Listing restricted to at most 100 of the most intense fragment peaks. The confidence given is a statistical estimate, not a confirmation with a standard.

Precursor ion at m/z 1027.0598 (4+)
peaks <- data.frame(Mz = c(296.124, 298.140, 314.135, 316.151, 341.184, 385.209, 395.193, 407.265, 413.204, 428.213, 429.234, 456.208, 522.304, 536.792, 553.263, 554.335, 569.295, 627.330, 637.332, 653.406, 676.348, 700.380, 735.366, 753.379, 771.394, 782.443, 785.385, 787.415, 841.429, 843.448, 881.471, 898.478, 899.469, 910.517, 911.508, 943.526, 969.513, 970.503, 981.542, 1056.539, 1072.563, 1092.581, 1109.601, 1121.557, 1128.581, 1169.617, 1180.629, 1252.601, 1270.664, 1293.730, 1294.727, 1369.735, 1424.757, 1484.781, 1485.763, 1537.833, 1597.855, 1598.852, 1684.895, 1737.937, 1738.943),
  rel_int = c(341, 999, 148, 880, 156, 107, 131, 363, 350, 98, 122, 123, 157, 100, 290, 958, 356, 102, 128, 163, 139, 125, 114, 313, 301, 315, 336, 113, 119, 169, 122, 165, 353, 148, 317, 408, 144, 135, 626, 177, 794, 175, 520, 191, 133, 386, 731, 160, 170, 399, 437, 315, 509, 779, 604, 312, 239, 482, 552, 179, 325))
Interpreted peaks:
mz,ion
407.265,y3 +FLK
554.335,y4 +F
653.406,y5 +V
782.443,y6 +E
910.517,y7 +Q
981.542,y8 +A
1109.601,y9 +Q
1180.629,y10 +A
1293.730,y11 +L
1424.757,y12 +M
1537.833,y13 +I
1737.937,y15 +SL
316.151,b3 +DTV
429.234,b4 +L
700.380,b7 +SAL
787.415,b8 +S
943.526,b9 +R
1072.563,b10 +E
536.792,b10++
1169.617,b11 +P
1270.664,b12 +T
1369.735,b13 +V
1484.781,b14 +D
1597.855,b15 +I
1684.895,b16 +S
1092.581,y9-NH3
298.140,b3-H2O
569.295,b6-H2O
627.330,b12-NH3++
296.124,internal PDT-H2O
314.135,internal PDT
413.204,internal PTVD
428.213,internal AQEV
1294.727,y11 13C
1738.943,y15 13C
Candidate peptides:
#1 DTVLSALSREPTVDISPDTVGTLSLIMLAQAQEVFFLK	very high, 99%
Chemical formula: C184H302N44O59S
Calculated monoisotopic mass: 4104.1704 Da
Explained intensity: 71%
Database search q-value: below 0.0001
Species: Mus musculus
Order not shown by the fragments: D1-V3, S5-L7, P17-L23, S24-L25, F36-K38

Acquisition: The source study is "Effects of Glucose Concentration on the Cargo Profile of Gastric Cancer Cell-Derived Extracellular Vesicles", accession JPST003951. Material from Mus musculus was analysed. Conditions of this sample: strain: GAN-KP gastric cancer cells; material: extracellular vesicles from conditioned medium. Cleaved with trypsin. What were the spectra measured on? Q Exactive.